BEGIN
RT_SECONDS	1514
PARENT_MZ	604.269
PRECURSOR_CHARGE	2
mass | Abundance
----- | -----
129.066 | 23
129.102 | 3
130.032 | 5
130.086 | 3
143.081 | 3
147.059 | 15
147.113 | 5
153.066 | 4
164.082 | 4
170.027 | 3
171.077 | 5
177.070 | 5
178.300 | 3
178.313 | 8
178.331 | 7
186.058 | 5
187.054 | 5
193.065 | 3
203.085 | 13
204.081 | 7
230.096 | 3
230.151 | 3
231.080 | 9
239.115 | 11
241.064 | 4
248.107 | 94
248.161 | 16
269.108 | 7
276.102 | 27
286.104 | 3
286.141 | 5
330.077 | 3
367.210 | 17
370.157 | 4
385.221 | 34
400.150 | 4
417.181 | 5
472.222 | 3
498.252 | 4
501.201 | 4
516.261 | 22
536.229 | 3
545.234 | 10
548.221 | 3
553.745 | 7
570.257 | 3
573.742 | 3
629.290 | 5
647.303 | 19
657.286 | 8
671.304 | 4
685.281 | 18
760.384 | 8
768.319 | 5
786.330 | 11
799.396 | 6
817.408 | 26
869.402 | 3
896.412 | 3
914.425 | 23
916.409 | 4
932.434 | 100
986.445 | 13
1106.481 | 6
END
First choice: no peptide assigned
Observed mass: 1206.523 Da

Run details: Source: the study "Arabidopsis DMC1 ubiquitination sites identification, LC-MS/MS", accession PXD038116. Recorded for this sample: organism: Arabidopsis thaliana; material: recombinant DMC1 protein purified from Escherichia coli; treatment: in vitro ubiquitination assay. Protease used: trypsin. Recorded on Orbitrap Fusion Lumos.